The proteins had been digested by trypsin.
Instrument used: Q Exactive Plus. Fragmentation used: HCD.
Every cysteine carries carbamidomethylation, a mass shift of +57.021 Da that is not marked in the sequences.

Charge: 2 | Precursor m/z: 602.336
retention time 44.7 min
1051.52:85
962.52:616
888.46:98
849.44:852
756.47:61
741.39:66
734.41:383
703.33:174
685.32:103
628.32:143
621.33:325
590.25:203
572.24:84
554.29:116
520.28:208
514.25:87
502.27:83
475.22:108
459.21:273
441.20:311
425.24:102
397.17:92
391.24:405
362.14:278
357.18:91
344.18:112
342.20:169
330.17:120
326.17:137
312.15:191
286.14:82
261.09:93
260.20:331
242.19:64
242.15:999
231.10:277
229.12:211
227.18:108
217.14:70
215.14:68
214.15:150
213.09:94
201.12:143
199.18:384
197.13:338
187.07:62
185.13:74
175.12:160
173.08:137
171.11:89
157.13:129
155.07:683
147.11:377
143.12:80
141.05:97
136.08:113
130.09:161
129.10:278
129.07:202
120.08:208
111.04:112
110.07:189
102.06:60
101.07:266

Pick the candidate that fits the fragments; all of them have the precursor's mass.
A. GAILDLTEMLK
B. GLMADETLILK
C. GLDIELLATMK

A

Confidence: secure, 99%
What each peak is: [(147.11, "y1"), (260.20, "y2"), (391.24, "y3"), (520.28, "y4"), (621.33, "y5"), (734.41, "y6"), (849.44, "y7"), (962.52, "y8"), (129.07, "b2"), (242.15, "b3"), (129.10, "y1-18"), (130.09, "y1-17"), (242.19, "y2-18"), (502.27, "y4-18"), (101.07, "a2"), (214.15, "a3"), (157.13, "int. AI-28"), (185.13, "int. AI"), (197.13, "int. LT-18"), (199.18, "int. IL-28"), (201.12, "int. LD-28"), (213.09, "int. TE-18"), (215.14, "int. LT"), (227.18, "int. IL"), (229.12, "int. LD"), (231.10, "int. TE"), (261.09, "int. EM"), (312.15, "int. DLT-18"), (326.17, "int. LTE-18"), (330.17, "int. DLT"), (342.20, "int. ILD"), (344.18, "int. LTE"), (362.14, "int. TEM"), (459.21, "int. DLTE"), (475.22, "int. LTEM"), (102.06, "imm E")]